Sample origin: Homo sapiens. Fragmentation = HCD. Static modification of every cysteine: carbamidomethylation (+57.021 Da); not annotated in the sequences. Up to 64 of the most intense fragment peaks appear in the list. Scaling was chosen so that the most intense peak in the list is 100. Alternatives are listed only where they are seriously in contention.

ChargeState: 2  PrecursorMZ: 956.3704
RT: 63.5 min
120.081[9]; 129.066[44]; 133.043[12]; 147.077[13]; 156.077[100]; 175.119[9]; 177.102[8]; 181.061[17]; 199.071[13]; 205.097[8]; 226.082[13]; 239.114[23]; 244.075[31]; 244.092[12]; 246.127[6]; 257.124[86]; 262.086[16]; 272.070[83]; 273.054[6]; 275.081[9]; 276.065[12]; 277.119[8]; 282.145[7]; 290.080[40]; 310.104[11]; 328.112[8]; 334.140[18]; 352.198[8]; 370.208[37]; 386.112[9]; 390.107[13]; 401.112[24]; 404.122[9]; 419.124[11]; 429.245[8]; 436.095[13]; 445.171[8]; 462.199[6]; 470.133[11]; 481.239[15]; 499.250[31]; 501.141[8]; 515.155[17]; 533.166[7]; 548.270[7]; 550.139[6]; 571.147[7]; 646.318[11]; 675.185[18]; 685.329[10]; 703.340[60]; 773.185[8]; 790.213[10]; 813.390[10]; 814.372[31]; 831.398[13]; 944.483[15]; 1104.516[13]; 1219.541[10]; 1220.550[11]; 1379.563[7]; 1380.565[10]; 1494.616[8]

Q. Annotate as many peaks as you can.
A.
120.08 Imm-F
133.04 Imm-C(cam)
156.08 y1
177.10 internal-GF-CO
205.10 internal-GF
226.08 internal-EN-H2O
239.11 y2-H2O
244.09 internal-EN
257.12 y2
262.09 a2
272.07 b2-H2O
275.08 internal-NC
276.07 internal-CD
277.12 internal-FQ[Deamidated]
290.08 b2
334.14 internal-GFQ[Deamidated]
352.20 y3-H2O
370.21 y3
386.11 internal-CEN-H2O
390.11 internal-NCD
401.11 b3-H2O
404.12 internal-CEN
419.12 b3
436.10 internal-CDC
462.20 internal-QGFQ[Deamidated]
481.24 y4-H2O
499.25 y4
515.16 b4-H2O
533.17 b4
550.14 internal-NCDC
646.32 y5
675.19 b5-H2O
685.33 y6-H2O
703.34 y6
790.21 b6-H2O
813.39 y7-H2O
814.37 y7-NH3
831.40 y7
944.48 y8
1104.52 y9
1219.54 y10
1220.55 y10 isotope
1379.56 y11
1380.57 y11 isotope

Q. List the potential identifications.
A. ECENCDCLQGFQ[Deamidated]LTH
P(correct): 99%

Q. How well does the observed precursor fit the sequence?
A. Calculation gives m/z 956.3689, hence an error of +1.5 ppm.